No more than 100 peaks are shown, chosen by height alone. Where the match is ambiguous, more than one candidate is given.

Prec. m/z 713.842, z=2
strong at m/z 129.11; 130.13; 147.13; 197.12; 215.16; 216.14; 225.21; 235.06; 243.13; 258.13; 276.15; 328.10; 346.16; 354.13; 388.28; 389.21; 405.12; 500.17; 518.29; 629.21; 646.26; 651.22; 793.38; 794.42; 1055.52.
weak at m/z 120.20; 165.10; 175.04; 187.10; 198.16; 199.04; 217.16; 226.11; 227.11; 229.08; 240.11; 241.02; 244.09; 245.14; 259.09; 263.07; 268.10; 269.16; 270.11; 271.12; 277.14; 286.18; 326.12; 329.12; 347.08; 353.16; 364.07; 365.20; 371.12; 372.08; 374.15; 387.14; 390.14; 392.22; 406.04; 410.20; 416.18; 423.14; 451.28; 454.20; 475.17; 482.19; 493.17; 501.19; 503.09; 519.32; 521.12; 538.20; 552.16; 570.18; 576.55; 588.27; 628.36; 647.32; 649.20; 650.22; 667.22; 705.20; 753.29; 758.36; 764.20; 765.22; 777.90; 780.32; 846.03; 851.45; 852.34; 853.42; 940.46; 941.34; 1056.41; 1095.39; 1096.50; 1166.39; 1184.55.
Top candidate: EKLS(ph)IEEELEK (very strong)
Intensity explained: 26% | Bonds covered: 9 of 10 | Protein's organism: Mus musculus | Observed mass: 1425.669 Da | Residues the ladder does not order: E1-K2
Annotated peaks: y(2)+ = 276.15, b(2)+ = 258.13, y(4)+ = 518.29, y(3)+ = 389.21, y(4)-H2O+ = 500.17, y(5)-H2O+ = 629.21, y(1)+ = 147.13, y(1)-H2O+ = 129.11, b(3)-NH3+ = 354.13, b(5)+ = 651.22, b(8)-H3PO4+ = 940.46, y(5)+ = 647.32, b(3)+ = 371.12, y(6)-H2O+ = 758.36, b(8)-H3PO4+ M+1 = 941.34, b(2)-H2O+ = 240.11, b(3)-H2O+ = 353.16, b(6)+ = 780.32, b(4)+ = 538.20, y(4)+ M+1 = 519.32, y(3)+ M+1 = 390.14, b(4)-NH3+ = 521.12

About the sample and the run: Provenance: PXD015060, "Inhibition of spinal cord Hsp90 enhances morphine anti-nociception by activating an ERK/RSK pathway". Species of origin: Mus musculus. Sample conditions: material: spinal cord lysate; extract: SDS-PAGE gel slice, in-gel trypsin digest. Spectrometer: Orbitrap Fusion Lumos. Fragment tolerance: 0.5 m/z.